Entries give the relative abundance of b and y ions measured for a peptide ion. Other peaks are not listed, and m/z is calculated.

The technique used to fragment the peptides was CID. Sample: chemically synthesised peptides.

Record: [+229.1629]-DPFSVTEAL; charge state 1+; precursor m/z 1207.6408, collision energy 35
345.1971 6.0 <b1+>, 442.2499 1.0 <b2+>, 532.2977 1.0 <y5+>,
589.3184 12.0 <b3+>, 676.3503 18.0 <b4+>, 775.4188 35.0 <b5+>,
863.4509 22.0 <y8+>, 876.4664 27.0 <b6+>, 1005.5090 85.0 <b7+>,
1076.5461 100.0 <b8+>

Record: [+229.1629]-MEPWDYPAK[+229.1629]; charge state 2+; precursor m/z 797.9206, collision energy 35
361.2107 8.0 <b1+>, 376.2757 9.0 <y1+>, 447.3128 3.0 <y2+>,
490.2533 37.0 <b2+>, 544.3656 24.0 <y3+>, 587.3060 1.0 <b3+>,
707.4290 100.0 <y4+>, 773.3854 3.0 <b4+>, 822.4559 5.0 <y5+>,
888.4123 100.0 <b5+>, 1008.5352 2.0 <y6+>, 1051.4756 14.0 <b6+>,
1105.5880 52.0 <y7+>, 1219.5656 5.0 <b8+>, 1234.6306 6.0 <y8+>

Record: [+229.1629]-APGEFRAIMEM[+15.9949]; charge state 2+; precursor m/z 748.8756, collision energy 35
295.0958 1.0 <y2+>, 301.2073 70.0 <b1+>, 398.2601 1.0 <b2+>,
426.1363 4.0 <y3+>, 444.2505 16.0 <b6++>, 455.2816 3.0 <b3+>,
457.2172 2.0 <y7++>, 479.7690 6.0 <b7++>, 536.3110 10.0 <b8++>,
584.3242 68.0 <b4+>, 598.7756 8.0 <y10++>, 601.8313 21.0 <b9++>,
666.3526 100.0 <b10++>, 731.3926 11.0 <b5+>, 766.3586 2.0 <y6+>,
887.4937 4.0 <b6+>, 913.4270 45.0 <y7+>, 958.5308 1.0 <b7+>,
1042.4696 2.0 <y8+>, 1071.6149 5.0 <b8+>, 1099.4911 3.0 <y9+>,
1196.5438 92.0 <y10+>, 1202.6553 4.0 <b9+>, 1331.6979 2.0 <b10+>

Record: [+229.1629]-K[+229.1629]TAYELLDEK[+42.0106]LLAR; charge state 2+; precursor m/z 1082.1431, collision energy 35
587.4281 26.0 <b1+>, 639.3971 22.0 <b7++>, 642.4297 14.0 <y5+>,
761.4319 8.0 <b9++>, 771.4723 51.0 <y6+>, 846.4846 51.0 <b10++>,
903.0267 27.0 <b11++>, 1051.6188 51.0 <b5+>, 1112.6674 19.0 <y9+>,
1164.7029 19.0 <b6+>, 1241.7100 43.0 <y10+>, 1392.8138 100.0 <b8+>,
1404.7733 18.0 <y11+>, 1521.8564 12.0 <b9+>, 1576.8582 20.0 <y13+>,
1691.9620 17.0 <b10+>, 1918.1301 7.0 <b12+>

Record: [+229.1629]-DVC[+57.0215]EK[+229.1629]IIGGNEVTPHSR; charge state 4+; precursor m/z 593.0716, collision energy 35
200.1086 3.0 <y3++>, 248.6350 11.0 <y4++>, 262.1510 4.0 <y2+>,
299.1588 7.0 <y5++>, 345.1971 2.0 <b1+>, 348.6930 4.0 <y6++>,
399.2099 6.0 <y3+>, 413.2143 2.0 <y7++>, 444.2656 3.0 <b2+>,
470.2358 2.0 <y8++>, 496.2627 68.0 <y4+>, 498.7465 3.0 <y9++>,
527.2573 5.0 <y10++>, 546.3159 43.0 <y13+++>, 597.3104 17.0 <y5+>,
602.3440 60.0 <b6++>, 604.2962 3.0 <b3+>, 658.8860 100.0 <b7++>,
675.6965 1.0 <y16+++>, 687.3968 16.0 <b8++>, 696.3787 20.0 <y6+>,
703.3785 6.0 <b15+++>, 715.9075 9.0 <b9++>, 732.3892 3.0 <b16+++>,
733.3388 3.0 <b4+>, 772.9290 23.0 <b10++>, 825.4213 3.0 <y7+>,
837.4503 48.0 <b11++>, 886.9845 25.0 <b12++>, 937.5083 14.0 <b13++>,
939.4643 1.0 <y8+>, 1053.5072 5.0 <y10+>, 1054.5642 3.0 <b15++>

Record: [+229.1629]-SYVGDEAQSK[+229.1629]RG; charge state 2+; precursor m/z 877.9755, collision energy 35
317.2022 7.0 <b1+>, 438.2667 3.0 <y6++>, 480.2656 18.0 <b2+>,
502.7880 20.0 <y7++>, 579.3340 24.0 <b3+>, 589.3983 5.0 <y3+>,
636.3555 5.0 <b4+>, 638.3464 10.0 <y10++>, 676.4304 14.0 <y4+>,
719.8781 17.0 <y11++>, 751.3824 100.0 <b5+>, 762.4089 30.0 <b10++>,
804.4889 14.0 <y5+>, 840.4595 31.0 <b11++>, 880.4250 3.0 <b6+>,
951.4621 7.0 <b7+>, 1004.5686 72.0 <y7+>, 1079.5206 9.0 <b8+>,
1119.5956 10.0 <y8+>, 1166.5527 1.0 <b9+>, 1176.6171 22.0 <y9+>,
1275.6854 17.0 <y10+>, 1438.7488 6.0 <y11+>

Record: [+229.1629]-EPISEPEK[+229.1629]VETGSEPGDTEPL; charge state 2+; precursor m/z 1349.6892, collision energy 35
456.2656 2.0 <b2+>, 569.3496 3.0 <b3+>, 656.3817 3.0 <b4+>,
728.3461 14.0 <y7+>, 785.4243 20.0 <b5+>, 798.9479 7.0 <b10++>,
849.4717 5.0 <b11++>, 857.3887 2.0 <y8+>, 877.9825 5.0 <b12++>,
908.9543 1.0 <y15++>, 921.4985 5.0 <b13++>, 944.4207 3.0 <y9+>,
957.4807 2.0 <y16++>, 986.0198 36.0 <b14++>, 1001.4422 1.0 <y10+>,
1011.5196 6.0 <b7+>, 1022.0020 2.0 <y17++>, 1034.5461 4.0 <b15++>,
1063.0569 5.0 <b16++>, 1065.5181 2.0 <y18++>, 1102.4899 5.0 <y11+>,
1120.5703 100.0 <b17++>, 1122.0601 4.0 <y19++>, 1170.5864 10.0 <y20++>,
1231.5325 1.0 <y12+>, 1235.6155 55.0 <b19++>, 1284.1418 7.0 <b20++>,
1330.6008 1.0 <y13+>, 1368.7775 7.0 <b8+>, 1467.8459 11.0 <b9+>,
1596.8885 12.0 <b10+>, 1687.8588 4.0 <y14+>, 1697.9362 3.0 <b11+>,
1754.9576 1.0 <b12+>, 1841.9896 3.0 <b13+>, 1913.9541 12.0 <y16+>,
1971.0322 24.0 <b14+>